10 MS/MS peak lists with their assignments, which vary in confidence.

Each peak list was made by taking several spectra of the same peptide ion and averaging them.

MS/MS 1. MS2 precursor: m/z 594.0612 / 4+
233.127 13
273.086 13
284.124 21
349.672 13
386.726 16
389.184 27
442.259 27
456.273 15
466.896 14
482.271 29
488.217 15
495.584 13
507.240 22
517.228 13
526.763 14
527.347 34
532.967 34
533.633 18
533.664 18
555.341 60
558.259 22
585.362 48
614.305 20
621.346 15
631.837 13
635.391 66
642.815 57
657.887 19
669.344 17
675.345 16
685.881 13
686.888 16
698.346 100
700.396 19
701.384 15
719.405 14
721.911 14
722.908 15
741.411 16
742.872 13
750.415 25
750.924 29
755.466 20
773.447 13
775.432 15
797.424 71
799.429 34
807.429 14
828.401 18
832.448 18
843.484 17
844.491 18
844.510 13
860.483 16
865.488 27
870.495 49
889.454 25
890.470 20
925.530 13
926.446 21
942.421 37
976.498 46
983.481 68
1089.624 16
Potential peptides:
1. KVDLVYGGGSLGLMGEVSEAVHR, 99%
Peak identities:
698.35: y6+
797.42: y7+
983.48: y9+
555.34: b5+
642.82: y12++
976.50: b10+
527.35: a5+
482.27: y4+
889.45: b9+
926.45: y8+
890.47: b9+ isotope
614.31: y11++
700.40: b6-H2O+
828.40: y17++
832.45: b8+
456.27: b4+
621.35: b13-H2O++
701.38: b6-NH3+
775.43: b7+
495.58: y14+++
742.87: y14++
233.13: y4-NH3++
349.67: y6++

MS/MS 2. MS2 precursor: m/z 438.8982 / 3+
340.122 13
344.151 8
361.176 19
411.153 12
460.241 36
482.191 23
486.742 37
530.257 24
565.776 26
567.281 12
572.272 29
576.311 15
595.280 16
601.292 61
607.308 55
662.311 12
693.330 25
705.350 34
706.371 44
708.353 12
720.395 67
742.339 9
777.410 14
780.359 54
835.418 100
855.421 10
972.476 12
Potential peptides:
1. LAASHDLFVADR, 99%
Peak identities:
835.42: y7+
720.40: y6+
601.29: y11++
607.31: y5+
486.74: y8++
460.24: y4+
565.78: y10++
530.26: y9++
361.18: y3+
595.28: b6+
340.12: internal SHD
411.15: internal ASHD
972.48: y8+
567.28: a6+
708.35: b7+
855.42: b8+
344.15: y3-NH3+

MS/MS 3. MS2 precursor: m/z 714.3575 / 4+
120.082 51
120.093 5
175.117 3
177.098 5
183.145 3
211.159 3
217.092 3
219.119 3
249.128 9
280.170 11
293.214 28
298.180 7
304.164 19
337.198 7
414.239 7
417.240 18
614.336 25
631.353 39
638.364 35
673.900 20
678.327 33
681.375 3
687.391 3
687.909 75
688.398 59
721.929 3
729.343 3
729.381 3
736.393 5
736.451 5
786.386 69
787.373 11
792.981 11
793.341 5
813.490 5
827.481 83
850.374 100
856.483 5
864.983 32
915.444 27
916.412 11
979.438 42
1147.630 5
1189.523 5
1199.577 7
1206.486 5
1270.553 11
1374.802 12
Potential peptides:
1. K[Acetyl]VGYNPDKIAFVPISGFEGDNM[Oxidation]IER, 50%
2. [Acetyl]-KVGYNPDKIAFVPISGFEGDNM[Oxidation]IER, 25%
3. KVGYNPDK[Acetyl]IAFVPISGFEGDNM[Oxidation]IER, 15%
Peak identities, taking the likeliest candidate:
850.37: y7+
827.48: b15-H2O++
786.39: y7-CH4SO+
120.08: imm. F
979.44: y8+
638.36: b11++
678.33: y5+
864.98: b16++
614.34: y5-CH4SO+
304.16: y2+
417.24: y3+
280.17: internal PIS-H2O
1270.55: y11+
298.18: internal PIS
736.39: b13++
793.34: y6+
856.48: b16-NH3++
175.12: y1+

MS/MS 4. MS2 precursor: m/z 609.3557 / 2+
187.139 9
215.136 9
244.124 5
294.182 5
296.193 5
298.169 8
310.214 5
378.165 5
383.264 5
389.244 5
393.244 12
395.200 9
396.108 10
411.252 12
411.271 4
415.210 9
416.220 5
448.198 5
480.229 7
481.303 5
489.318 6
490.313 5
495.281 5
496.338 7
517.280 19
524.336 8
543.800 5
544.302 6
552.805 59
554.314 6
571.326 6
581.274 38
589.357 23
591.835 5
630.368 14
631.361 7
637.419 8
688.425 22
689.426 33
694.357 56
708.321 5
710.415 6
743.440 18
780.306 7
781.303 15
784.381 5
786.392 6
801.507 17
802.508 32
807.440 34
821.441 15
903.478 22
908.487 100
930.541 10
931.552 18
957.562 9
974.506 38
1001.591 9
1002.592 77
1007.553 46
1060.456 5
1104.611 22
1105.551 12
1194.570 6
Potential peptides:
1. IPVTILWYGR, 99%
Peak identities:
908.49: y7+
552.81: y9++
694.36: y5+
1007.55: y8+
581.27: y4+
807.44: y6+
1104.61: y9+
411.25: b4+
393.24: b4-H2O+
395.20: y3+
187.14: internal TI-CO
215.14: internal TI
298.17: internal PVT
524.34: b5+
637.42: b6+
496.34: a5+
710.42: internal PVTILW
383.26: a4+
543.80: y9-H2O++

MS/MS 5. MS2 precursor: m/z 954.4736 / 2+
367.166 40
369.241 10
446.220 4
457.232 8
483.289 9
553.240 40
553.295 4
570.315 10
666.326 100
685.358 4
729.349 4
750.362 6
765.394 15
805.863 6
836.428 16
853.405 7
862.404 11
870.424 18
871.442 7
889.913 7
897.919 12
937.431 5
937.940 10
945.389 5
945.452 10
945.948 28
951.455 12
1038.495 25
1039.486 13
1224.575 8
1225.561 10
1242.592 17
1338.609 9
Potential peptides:
1. IAIANSNWSDAVLWNPH, 99%
Peak identities:
666.33: y5+
553.24: y4+
367.17: y3+
945.95: prec-NH3++
1038.50: y9+
870.42: b8+
1242.59: b12+
836.43: y7+
765.39: y6+
1039.49: y9+ isotope
951.46: y8+
897.92: y16++
862.40: y15++
945.45: prec-H2O++
369.24: b4+
570.32: b6+
1225.56: b12-NH3+
483.29: b5+
1338.61: y11+
1224.58: y10+
853.41: b8-NH3+
871.44: b8+ isotope
805.86: y14++
553.30: b6-NH3+

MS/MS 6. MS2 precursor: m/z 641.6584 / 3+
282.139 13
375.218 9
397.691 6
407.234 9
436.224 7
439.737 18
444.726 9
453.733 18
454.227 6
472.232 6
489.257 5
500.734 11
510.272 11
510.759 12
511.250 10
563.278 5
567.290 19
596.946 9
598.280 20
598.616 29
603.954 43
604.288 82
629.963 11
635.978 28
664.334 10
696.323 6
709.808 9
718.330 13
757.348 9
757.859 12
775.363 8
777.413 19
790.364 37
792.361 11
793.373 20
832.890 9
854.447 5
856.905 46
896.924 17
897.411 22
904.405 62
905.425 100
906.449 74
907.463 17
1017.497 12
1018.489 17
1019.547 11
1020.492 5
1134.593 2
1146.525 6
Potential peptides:
1. IPSLHQTEINWDNLDK, 99%
Peak identities:
905.43: y15++
604.29: y5+
906.45: b8+
904.41: y7+
856.91: y14++
603.95: y15+++
790.36: y6+
635.98: prec-NH3+++
567.29: b10++
777.41: b7+
453.73: b8++
896.92: y15-NH3++
907.46: b8+ isotope
1017.50: y8+
500.73: y8-NH3++
510.27: b9++
1019.55: b9+
664.33: internal PSLHQT
444.73: b8-H2O++
375.22: y3+
1146.53: y9+
472.23: y4-NH3+
454.23: b8++ isotope
563.28: internal PSLHQ
489.26: y4+

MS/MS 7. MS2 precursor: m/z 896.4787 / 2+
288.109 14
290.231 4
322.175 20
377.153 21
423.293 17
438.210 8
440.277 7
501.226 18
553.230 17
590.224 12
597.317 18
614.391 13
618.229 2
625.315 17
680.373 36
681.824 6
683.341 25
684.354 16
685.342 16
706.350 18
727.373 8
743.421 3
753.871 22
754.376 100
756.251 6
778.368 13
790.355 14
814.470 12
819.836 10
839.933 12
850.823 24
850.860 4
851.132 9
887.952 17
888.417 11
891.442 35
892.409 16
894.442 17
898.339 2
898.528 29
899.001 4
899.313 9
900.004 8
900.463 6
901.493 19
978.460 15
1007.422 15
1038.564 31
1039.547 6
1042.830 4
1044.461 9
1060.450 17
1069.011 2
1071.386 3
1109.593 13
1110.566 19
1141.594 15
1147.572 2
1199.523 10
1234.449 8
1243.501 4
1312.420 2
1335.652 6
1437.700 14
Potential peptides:
1. LGFDLHAHSAEGVLAVR, 99%
Peak identities:
754.38: b7+
680.37: y13++
891.44: b8+
1038.56: y10+
683.34: b6+
901.49: y9+
887.95: prec-NH3++
684.35: b6+ isotope
978.46: b9+
1109.59: y11+
614.39: y6+
814.47: y8+
839.93: y16++
743.42: y7+

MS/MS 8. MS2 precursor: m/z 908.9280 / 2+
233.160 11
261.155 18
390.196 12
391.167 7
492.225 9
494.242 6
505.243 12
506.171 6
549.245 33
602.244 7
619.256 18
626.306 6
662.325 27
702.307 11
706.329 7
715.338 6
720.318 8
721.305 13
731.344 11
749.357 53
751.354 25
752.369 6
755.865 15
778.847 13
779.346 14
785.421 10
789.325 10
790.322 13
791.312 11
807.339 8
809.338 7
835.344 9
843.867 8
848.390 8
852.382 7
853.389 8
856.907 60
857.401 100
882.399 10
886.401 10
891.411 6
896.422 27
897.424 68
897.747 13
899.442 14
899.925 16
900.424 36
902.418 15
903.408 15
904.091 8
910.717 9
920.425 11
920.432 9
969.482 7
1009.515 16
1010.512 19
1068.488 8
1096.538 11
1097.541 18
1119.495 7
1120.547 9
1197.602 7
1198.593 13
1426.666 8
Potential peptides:
1. LFEN[Deamidated]DTSIFSLGTDEK, 99%
Peak identities:
749.36: y7+
900.42: prec-NH3++
549.25: y5+
896.42: y8+
662.33: y6+
1010.51: y9+ isotope
261.16: b2+
1009.52: y9+
899.93: prec-H2O++
903.41: b8-H2O+
779.35: y14++ isotope
721.31: b6+
778.85: y14++
790.32: b7-H2O+
390.20: b3+
505.24: b4+
791.31: b7-NH3+
731.34: y7-H2O+
1096.54: y10+
233.16: a2+
492.23: y4+
1426.67: b13+
1068.49: b9+
843.87: y15-NH3++
391.17: y3+
602.24: b5-H2O+
1197.60: y11+
852.38: y15++

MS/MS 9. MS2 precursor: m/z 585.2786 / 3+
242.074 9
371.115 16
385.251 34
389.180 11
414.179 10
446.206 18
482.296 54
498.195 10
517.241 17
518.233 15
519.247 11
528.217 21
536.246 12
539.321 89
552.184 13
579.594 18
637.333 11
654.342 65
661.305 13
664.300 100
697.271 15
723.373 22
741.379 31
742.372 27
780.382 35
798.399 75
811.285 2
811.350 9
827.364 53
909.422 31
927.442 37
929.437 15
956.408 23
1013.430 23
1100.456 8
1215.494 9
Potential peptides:
1. KMEQFYEGSDGPPLR, 99%
Peak identities:
664.30: b5+
539.32: y5+
798.40: y8+
654.34: y6+
482.30: y4+
827.36: b6+
927.44: y9+
780.38: y8-H2O+
385.25: y3+
741.38: y7+
909.42: y9-H2O+
742.37: y7+ isotope
1013.43: b8+
956.41: b7+
723.37: y7-H2O+
579.59: prec-NH3+++
517.24: b4+
637.33: y6-NH3+
389.18: b3+
414.18: b6++
1215.49: b10+
1100.46: b9+

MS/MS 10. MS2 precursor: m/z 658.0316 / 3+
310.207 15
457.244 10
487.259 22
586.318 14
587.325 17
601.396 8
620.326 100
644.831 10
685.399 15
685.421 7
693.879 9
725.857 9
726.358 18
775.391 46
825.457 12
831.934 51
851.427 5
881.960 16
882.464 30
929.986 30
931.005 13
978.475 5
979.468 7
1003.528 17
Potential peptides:
1. IPVIVYFHGGGFVVGSPAR, 99%
Peak identities:
620.33: y18+++
831.93: y16++
775.39: y15++
929.99: y18++
487.26: y5+
1003.53: y11+
310.21: b3+
685.40: y7+
586.32: y6+
693.88: b13++
725.86: y14++
685.42: b6+

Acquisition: The origin of the sample is Zea mays. Acquired with CID fragmentation.